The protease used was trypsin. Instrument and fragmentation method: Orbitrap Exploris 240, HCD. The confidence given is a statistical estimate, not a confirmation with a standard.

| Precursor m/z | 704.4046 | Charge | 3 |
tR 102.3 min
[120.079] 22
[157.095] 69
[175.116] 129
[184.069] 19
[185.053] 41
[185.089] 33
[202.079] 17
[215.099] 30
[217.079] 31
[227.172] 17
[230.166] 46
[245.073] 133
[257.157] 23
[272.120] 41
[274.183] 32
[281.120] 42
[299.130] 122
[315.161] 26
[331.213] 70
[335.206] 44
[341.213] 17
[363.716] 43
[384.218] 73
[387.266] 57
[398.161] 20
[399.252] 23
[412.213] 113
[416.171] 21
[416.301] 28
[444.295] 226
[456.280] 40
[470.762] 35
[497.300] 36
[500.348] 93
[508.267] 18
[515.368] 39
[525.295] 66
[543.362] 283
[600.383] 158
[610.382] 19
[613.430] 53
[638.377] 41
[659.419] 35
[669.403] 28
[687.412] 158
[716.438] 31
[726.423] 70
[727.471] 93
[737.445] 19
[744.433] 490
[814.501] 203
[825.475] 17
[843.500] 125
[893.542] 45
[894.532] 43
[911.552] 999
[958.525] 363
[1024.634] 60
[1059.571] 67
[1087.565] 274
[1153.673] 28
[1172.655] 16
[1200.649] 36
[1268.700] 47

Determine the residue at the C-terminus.
Arginine, symbol R.

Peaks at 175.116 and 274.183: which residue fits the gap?
A difference of 99.067 is observed; it matches valine (V), residue mass 99.068.

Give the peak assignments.
157.095 → internal VG
175.116 → y1
184.069 → internal SN-H2O
185.089 → internal PS
202.079 → internal SN
215.099 → internal VD
217.079 → internal DE-CO
227.172 → internal IL
230.166 → tag ion
245.073 → internal DE
257.157 → y2-NH3
272.120 → internal GVD
274.183 → y2
281.120 → internal PSN-H2O
299.130 → internal PSN
315.161 → internal SNI
331.213 → b1
341.213 → internal NIL
387.266 → y3
412.213 → internal LPSN
416.301 → a2
444.295 → b2
456.280 → y8^2
500.348 → y4
515.368 → a3
525.295 → internal PSNIL
543.362 → b3
600.383 → b4
613.430 → y5
638.377 → internal PSNILL
659.419 → a5
669.403 → b5-H2O
687.412 → b5
716.438 → a6
726.423 → b6-H2O
727.471 → y6
744.433 → b6
814.501 → y7
843.500 → b7
893.542 → y8-H2O
894.532 → y8-NH3
911.552 → y8
958.525 → b8
1024.634 → y9
1059.571 → a9
1087.565 → b9
1153.673 → y10
1172.655 → a10
1200.649 → b10
1268.700 → y11

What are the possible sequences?
(tmt)-TLVGSGVDELPSNILLVR
How sure: 99%
Other contenders: nothing close

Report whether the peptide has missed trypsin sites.
No, none.

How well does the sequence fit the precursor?
Theoretical m/z = 704.4140, thus error = -13.3 ppm.

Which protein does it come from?
E3 ubiquitin-protein ligase SH3RF1 (Sh3rf1, Q69ZI1), residues 54 to 71.

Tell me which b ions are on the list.
b1, b2, b3, b4, b5, b6, b7, b8, b9 and b10.